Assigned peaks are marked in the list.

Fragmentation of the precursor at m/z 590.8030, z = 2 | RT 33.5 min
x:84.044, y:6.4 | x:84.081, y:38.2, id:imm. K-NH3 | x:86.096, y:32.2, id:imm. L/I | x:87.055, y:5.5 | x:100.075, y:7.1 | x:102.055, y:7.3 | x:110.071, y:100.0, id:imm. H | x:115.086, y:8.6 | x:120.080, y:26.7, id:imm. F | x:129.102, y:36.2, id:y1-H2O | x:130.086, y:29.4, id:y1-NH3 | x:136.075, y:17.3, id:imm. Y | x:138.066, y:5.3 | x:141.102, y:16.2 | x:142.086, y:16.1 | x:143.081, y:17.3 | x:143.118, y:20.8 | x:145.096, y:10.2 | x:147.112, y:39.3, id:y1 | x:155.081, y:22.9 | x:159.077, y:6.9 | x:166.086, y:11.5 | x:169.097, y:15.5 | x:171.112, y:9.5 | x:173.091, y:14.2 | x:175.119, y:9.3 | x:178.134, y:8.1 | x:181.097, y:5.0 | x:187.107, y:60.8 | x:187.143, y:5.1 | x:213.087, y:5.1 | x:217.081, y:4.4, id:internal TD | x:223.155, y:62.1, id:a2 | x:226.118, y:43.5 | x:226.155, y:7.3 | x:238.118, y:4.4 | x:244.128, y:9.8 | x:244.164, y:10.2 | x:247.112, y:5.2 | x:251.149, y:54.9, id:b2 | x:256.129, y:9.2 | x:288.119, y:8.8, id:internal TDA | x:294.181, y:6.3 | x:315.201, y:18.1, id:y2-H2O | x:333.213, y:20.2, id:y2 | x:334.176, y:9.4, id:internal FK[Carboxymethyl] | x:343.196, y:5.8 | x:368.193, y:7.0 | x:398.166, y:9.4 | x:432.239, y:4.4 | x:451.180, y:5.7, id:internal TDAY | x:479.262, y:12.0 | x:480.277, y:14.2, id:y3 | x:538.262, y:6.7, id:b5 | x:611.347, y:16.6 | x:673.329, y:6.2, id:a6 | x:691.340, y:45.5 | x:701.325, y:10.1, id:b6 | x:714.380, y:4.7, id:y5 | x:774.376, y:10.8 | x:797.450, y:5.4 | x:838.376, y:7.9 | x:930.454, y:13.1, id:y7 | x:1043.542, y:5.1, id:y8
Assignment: HLTDAYFK[Carboxymethyl]K (likely, 75%)
Precursor neutral mass: 1179.591 Da

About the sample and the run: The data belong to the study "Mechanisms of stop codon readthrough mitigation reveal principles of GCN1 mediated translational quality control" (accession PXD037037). Organisms in this study: Caenorhabditis elegans and Homo sapiens. Protease for the digest: trypsin. These are HCD spectra acquired on Q Exactive HF.